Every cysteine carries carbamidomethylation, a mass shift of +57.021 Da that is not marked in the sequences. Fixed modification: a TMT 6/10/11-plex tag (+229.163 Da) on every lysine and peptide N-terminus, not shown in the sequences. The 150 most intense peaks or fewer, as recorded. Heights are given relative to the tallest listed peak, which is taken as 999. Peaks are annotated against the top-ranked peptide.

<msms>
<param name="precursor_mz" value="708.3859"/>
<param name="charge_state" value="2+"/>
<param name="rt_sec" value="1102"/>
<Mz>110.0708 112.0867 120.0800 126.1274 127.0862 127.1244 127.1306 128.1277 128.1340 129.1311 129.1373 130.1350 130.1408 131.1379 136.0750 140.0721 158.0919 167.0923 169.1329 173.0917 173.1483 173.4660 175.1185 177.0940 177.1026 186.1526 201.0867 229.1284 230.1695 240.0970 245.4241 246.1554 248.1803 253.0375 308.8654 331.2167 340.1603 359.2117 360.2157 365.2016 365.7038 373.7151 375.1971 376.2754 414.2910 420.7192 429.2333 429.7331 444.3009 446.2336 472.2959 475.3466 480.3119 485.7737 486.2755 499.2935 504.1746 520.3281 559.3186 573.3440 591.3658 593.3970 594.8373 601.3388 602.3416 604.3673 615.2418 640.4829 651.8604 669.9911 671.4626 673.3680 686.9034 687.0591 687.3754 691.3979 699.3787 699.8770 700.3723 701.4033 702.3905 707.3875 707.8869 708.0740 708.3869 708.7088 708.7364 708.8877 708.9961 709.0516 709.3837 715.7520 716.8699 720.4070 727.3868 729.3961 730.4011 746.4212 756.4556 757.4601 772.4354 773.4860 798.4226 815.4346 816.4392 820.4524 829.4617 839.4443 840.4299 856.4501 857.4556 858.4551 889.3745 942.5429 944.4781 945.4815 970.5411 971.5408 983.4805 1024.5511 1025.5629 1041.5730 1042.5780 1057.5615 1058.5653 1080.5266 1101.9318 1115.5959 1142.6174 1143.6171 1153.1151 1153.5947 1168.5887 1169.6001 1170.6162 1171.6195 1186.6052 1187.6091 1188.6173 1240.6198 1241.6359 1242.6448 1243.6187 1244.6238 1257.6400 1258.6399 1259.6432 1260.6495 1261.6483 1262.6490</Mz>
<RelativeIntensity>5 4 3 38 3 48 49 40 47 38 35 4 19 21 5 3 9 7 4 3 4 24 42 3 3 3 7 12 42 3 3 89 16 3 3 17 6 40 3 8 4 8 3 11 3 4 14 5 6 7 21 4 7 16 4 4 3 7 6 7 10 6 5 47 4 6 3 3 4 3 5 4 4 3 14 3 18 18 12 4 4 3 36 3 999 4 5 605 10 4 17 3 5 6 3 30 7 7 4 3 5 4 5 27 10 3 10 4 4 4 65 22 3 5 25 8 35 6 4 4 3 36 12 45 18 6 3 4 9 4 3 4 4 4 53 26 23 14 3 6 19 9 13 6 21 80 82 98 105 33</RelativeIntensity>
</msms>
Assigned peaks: 175.1185 -> y1, 246.1554 -> y2, 375.1971 -> y3, 446.2336 -> y4, 559.3186 -> y5, 687.3754 -> y6, 815.4346 -> y7, 944.4781 -> y8, 1057.5615 -> y9, 359.2117 -> b1, 472.2959 -> b2, 601.3388 -> b3, 729.3961 -> b4, 857.4556 -> b5, 970.5411 -> b6, 1041.5730 -> b7, 1170.6162 -> b8, 158.0919 -> y1-NH3, 229.1284 -> y2-NH3, 839.4443 -> b5-H2O, 840.4299 -> b5-NH3, 1024.5511 -> b7-NH3, 1153.5947 -> b8-NH3, 331.2167 -> a1, 444.3009 -> a2, 573.3440 -> a3, 701.4033 -> a4, 829.4617 -> a5, 942.5429 -> a6, 1142.6174 -> a8, 699.3787 -> p-H2O(2+), 699.8770 -> p-NH3(2+), 708.3869 -> p(2+), 173.0917 -> internal AE-CO, 201.0867 -> internal AE, 112.0867 -> Imm-R-NH3, 230.1695 -> cleaved tag, 126.1274 -> reporter, 127.1244 -> reporter, 127.1306 -> reporter, 128.1277 -> reporter, 128.1340 -> reporter, 129.1311 -> reporter, 129.1373 -> reporter, 130.1350 -> reporter, 130.1408 -> reporter, 131.1379 -> reporter, 360.2157 -> b1 13C, 602.3416 -> b3 13C, 700.3723 -> p-NH3(2+) 13C, 708.8877 -> p(2+) 13C, 709.3837 -> p(2+) 13C2, 730.4011 -> b4 13C, 816.4392 -> y7 13C, 858.4551 -> b5 13C, 945.4815 -> y8 13C, 971.5408 -> b6 13C, 1025.5629 -> b7-NH3 13C, 1042.5780 -> b7 13C, 1058.5653 -> y9 13C, 1143.6171 -> a8 13C, 1171.6195 -> b8 13C
Best candidate: ELEQQLAEAR, probability 99%
Modified residues: only the fixed ones | Intensity explained: 76% | Bonds covered: 9 of 9 | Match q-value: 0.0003 | Source protein: Putative cell fusion protein (CTHT_0014600, G0S1S1) | Protein's organism: Chaetomium thermophilum | Precursor neutral mass: 1414.757 Da | Residues the ladder does not order: none

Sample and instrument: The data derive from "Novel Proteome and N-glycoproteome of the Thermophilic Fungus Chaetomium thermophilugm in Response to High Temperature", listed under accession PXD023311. Sample from Thermochaetoides thermophila. Sample conditions: strain: CGMCC 3.17990; material: mycelium; medium: CCM medium; time: 3 days growth; temperature: 30, 50 and 55 °C mixed in one TMT set; fraction: 1. Digested with trypsin. The instrument was Q Exactive Plus, and the fragmentation method was HCD.